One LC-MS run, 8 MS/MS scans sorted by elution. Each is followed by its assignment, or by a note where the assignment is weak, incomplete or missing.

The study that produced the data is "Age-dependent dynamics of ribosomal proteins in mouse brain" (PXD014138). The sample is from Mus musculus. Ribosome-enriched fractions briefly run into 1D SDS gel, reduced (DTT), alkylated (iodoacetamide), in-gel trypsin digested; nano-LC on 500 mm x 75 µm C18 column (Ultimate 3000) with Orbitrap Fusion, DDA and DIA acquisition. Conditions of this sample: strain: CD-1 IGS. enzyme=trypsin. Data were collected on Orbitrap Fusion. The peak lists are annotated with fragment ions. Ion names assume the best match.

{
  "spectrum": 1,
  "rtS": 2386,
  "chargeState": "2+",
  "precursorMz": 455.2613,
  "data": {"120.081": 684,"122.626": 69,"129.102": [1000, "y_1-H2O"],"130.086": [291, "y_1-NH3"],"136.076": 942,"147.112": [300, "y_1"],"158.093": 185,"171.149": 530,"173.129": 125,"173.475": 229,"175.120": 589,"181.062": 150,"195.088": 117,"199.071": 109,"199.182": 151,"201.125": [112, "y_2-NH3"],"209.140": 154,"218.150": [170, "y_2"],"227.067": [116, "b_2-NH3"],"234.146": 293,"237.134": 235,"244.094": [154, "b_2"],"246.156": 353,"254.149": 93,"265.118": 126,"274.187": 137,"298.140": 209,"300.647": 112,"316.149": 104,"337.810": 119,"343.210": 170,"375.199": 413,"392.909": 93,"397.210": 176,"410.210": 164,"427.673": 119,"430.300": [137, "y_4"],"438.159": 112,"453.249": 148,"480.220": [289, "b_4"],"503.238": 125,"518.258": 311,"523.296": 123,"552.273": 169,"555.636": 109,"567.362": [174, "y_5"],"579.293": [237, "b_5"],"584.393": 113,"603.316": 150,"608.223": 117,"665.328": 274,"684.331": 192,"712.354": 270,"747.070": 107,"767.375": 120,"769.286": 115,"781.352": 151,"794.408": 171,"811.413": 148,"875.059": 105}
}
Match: [+27.9949]-NTVHVLAK (0.75); else NT[+27.9949]VHVLAK (0.10)
Organism: Mus musculus
Measured neutral mass: 908.508 Da

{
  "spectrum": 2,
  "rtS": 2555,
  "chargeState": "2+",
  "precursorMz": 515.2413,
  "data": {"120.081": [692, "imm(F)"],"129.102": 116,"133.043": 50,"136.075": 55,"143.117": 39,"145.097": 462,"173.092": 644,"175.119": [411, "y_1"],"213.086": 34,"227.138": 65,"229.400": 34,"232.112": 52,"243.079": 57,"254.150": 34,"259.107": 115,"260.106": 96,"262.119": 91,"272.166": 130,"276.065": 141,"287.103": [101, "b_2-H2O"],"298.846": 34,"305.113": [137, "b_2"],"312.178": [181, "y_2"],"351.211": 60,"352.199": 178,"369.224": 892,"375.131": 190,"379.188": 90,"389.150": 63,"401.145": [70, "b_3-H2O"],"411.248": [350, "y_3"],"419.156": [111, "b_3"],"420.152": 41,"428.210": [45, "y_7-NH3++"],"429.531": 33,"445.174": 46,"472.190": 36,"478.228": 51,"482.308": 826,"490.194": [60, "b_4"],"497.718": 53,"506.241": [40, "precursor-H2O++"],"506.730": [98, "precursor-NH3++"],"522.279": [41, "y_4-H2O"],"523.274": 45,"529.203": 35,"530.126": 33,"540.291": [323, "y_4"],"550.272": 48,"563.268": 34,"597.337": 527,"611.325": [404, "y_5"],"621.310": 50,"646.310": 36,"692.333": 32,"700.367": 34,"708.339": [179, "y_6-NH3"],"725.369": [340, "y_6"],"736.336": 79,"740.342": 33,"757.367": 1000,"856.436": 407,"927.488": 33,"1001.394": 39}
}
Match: [+27.9949]-EFNAEVHR (0.40)
Measured neutral mass: 1028.468 Da

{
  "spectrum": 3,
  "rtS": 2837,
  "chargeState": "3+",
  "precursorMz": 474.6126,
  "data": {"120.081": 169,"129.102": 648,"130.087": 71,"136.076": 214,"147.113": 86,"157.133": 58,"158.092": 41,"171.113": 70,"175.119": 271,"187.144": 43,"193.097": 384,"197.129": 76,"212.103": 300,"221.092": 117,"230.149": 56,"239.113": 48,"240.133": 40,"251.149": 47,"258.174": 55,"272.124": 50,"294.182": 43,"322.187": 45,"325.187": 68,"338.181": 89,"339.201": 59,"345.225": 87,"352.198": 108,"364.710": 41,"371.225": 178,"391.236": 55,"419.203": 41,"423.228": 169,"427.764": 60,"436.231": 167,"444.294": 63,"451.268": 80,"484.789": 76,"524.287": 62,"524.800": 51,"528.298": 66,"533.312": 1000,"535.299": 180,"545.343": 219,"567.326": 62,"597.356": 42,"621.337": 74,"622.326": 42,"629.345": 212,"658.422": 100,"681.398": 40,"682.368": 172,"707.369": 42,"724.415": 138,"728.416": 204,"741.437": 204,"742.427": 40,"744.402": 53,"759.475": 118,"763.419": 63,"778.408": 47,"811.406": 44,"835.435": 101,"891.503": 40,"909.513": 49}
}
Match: unknown
Measured neutral mass: 1420.816 Da

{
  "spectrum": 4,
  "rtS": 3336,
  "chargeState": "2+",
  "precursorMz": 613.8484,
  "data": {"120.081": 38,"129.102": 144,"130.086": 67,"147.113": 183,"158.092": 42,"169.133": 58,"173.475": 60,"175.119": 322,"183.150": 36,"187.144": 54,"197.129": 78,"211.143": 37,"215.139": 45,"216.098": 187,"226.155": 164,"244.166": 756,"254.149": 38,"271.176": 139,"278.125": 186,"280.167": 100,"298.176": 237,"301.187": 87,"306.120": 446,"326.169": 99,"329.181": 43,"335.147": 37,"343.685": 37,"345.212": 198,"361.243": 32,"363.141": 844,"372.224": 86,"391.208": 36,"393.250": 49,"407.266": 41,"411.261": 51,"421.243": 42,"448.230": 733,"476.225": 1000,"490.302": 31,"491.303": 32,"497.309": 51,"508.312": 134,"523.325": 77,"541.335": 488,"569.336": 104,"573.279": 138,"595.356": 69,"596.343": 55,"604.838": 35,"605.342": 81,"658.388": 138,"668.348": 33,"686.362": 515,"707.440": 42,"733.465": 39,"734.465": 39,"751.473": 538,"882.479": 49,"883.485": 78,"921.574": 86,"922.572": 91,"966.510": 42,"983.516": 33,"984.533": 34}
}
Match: not identified
Measured neutral mass: 1225.682 Da

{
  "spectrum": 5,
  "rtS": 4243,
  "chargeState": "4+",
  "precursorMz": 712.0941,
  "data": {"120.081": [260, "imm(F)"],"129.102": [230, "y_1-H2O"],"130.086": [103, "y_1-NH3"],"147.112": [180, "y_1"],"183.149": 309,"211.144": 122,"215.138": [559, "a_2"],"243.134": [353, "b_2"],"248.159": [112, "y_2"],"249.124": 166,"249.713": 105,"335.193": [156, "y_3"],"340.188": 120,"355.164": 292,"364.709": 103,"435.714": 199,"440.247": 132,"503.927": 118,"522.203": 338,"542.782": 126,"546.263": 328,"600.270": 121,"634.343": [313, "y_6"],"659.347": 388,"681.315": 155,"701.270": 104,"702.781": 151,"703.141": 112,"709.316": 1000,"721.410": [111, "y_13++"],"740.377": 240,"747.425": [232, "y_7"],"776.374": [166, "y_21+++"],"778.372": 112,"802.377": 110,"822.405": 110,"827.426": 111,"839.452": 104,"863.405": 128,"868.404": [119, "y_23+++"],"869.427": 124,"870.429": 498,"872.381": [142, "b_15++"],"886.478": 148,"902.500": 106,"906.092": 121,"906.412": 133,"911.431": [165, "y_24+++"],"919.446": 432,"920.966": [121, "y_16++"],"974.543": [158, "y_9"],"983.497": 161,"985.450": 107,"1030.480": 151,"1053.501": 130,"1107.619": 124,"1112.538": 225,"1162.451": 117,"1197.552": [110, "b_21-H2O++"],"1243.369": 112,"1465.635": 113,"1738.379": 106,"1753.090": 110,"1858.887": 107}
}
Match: IEFEGQSVDFVDPNKQNLIAEVSTK, carrying a calcium ion in place of two protons (+37.947 Da) at an undetermined site (0.90)
Organism: Mus musculus
Measured neutral mass: 2844.347 Da

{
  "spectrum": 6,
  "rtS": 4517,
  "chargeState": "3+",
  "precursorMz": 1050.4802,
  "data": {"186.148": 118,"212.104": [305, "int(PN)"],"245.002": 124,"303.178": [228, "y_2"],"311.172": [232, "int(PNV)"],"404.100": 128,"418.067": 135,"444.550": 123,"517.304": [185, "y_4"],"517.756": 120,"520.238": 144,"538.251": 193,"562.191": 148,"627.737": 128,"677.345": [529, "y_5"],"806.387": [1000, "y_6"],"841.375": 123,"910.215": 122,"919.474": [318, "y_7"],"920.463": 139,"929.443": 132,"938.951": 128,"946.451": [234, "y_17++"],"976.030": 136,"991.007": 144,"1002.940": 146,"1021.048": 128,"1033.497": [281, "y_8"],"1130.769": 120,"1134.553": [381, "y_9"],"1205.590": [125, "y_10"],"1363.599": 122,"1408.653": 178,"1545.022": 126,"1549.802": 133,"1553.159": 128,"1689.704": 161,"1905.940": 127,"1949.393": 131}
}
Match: GDITSVFC[+57.0215]M[+15.9949]TEPNVSSSDATNIEC[+57.0215]TIQR as its M+1 isotope (0.90)
Explained intensity: 50%
Backbone bonds with an ion: 9 of 27
Organism: Mus musculus
Measured neutral mass: 3148.419 Da (M+1 peak)

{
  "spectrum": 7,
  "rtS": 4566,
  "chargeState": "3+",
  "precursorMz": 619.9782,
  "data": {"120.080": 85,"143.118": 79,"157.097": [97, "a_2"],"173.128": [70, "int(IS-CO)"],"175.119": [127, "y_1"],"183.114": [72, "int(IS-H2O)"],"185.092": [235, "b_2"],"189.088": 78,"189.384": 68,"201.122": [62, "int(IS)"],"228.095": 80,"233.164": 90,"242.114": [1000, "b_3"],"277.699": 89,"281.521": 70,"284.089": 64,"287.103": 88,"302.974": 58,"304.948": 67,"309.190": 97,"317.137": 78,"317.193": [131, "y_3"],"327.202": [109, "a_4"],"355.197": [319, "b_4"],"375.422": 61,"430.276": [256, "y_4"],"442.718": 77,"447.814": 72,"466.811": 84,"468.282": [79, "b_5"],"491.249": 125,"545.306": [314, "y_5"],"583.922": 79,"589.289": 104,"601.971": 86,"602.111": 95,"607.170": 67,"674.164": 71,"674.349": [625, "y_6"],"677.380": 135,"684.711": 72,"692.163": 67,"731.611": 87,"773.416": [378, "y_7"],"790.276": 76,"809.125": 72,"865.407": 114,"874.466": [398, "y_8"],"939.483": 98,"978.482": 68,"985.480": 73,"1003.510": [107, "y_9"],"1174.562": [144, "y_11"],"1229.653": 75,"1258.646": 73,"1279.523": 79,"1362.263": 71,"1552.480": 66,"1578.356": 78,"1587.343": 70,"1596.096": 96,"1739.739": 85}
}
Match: [+27.9949]-GVGIISEGNETVEDIAAR (0.85)
Mass error: +0.6 ppm
Explained intensity: 56%
Backbone bonds with an ion: 13 of 17
Measured neutral mass: 1856.913 Da

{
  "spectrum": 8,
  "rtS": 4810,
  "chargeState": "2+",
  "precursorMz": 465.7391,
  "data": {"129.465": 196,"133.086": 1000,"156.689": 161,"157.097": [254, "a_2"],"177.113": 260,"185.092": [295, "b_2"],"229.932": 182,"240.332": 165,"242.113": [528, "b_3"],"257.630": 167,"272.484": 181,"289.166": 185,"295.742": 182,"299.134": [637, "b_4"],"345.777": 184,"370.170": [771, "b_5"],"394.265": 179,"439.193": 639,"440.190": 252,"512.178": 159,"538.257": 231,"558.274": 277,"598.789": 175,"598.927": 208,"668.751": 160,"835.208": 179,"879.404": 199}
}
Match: [+27.9949]-GVGGAC[+57.0215]VLVA (0.40)
Measured neutral mass: 929.464 Da